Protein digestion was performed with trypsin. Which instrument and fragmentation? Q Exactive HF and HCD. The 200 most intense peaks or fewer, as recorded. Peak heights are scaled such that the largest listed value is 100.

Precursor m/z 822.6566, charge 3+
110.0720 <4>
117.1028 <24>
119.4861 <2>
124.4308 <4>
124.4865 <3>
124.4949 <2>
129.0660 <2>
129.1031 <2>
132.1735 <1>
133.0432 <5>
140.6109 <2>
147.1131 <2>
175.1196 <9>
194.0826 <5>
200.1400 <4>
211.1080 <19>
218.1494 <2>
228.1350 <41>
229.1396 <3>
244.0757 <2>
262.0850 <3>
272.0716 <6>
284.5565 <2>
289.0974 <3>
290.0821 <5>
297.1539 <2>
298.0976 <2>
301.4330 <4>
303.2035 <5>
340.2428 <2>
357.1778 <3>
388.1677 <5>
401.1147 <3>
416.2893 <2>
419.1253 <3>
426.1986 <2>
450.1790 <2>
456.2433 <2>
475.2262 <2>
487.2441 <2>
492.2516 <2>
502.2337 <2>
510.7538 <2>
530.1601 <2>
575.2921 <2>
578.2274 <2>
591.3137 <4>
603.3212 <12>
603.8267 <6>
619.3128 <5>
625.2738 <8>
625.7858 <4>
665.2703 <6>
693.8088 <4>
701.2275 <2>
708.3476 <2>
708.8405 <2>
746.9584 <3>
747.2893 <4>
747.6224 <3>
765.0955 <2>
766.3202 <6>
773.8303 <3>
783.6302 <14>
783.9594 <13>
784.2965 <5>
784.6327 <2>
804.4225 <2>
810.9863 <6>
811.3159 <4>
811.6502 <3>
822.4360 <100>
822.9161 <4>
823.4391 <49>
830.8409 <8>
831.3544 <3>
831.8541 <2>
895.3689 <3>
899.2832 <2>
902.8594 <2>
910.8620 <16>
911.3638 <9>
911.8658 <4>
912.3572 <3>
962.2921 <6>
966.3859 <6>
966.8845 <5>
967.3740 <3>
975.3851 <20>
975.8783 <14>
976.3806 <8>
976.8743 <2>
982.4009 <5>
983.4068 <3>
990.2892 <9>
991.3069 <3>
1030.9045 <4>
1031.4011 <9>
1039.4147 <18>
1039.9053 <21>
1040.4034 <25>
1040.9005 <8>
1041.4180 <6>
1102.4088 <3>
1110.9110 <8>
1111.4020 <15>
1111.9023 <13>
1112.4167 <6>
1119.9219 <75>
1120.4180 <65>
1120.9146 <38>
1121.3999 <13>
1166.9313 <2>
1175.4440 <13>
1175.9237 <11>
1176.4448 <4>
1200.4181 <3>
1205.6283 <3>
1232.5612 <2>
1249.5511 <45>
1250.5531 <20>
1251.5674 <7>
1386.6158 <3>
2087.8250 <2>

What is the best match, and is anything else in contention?
VQC(+57.02)EEC(+57.02)NC(+57.02)HPLGSETSQC(+57.02)DR [confident, 99%]

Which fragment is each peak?
y(1) +R (175.1196) | y(3) +C(+57.02)D (450.1790) | y(5) +SQ (665.2703) | y(6) +T (766.3202) | y(7) +E (895.3689) | y(8) +S (982.4009) | y(9) +G (1039.4147) | y(11) +PL (1249.5511) | y(11)^2+ (625.2738) | y(12) +H (1386.6158) | y(12)^2+ (693.8088) | y(13)^2+ +C(+57.02) (773.8303) | y(14)^2+ +N (830.8409) | y(15)^2+ +C(+57.02) (910.8620) | y(16)^2+ +E (975.3851) | y(18)^2+ +C(+57.02)E (1119.9219) | b(2) +VQ (228.1350) | b(3) +C(+57.02) (388.1677) | y(16)-H2O^2+ (966.3859) | y(17)-H2O^2+ (1030.9045) | y(17)-NH3^2+ (1031.4011) | y(18)-H2O^2+ (1110.9110) | y(18)-NH3^2+ (1111.4020) | y(19)-NH3^2+ (1175.4440) | b(2)-NH3 (211.1080) | a(2) (200.1400) | internal C(+57.02)E-CO (262.0850) | internal C(+57.02)E-H2O (272.0716) | internal QC(+57.02) (289.0974) | internal C(+57.02)E (290.0821) | internal C(+57.02)H (298.0976) | internal C(+57.02)EE-H2O (401.1147) | internal C(+57.02)EE (419.1253) | imm H (110.0720) | imm C(cam) (133.0432) | b(2) 13C (229.1396) | y(15)^2+ 13C (911.3638) | y(15)^2+ 13C2 (911.8658) | y(16)-H2O^2+ 13C (966.8845) | y(16)^2+ 13C (975.8783) | y(16)^2+ 13C2 (976.3806) | y(16)^2+ 13C3 (976.8743) | y(8) 13C (983.4068) | y(18)-NH3^2+ 13C (1111.9023) | y(18)^2+ 13C (1120.4180) | y(18)^2+ 13C2 (1120.9146) | y(11) 13C (1250.5531) | y(11) 13C2 (1251.5674)

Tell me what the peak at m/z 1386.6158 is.
Peak at m/z 1386.6158, assigned y(12): the last 12 residues (HPLGSETSQCDR), charge 1+.

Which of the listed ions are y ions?
y1, y3, y5, y6, y7, y8, y9, y11, y12, y13, y14, y15, y16 and y18.

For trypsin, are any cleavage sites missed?
None present.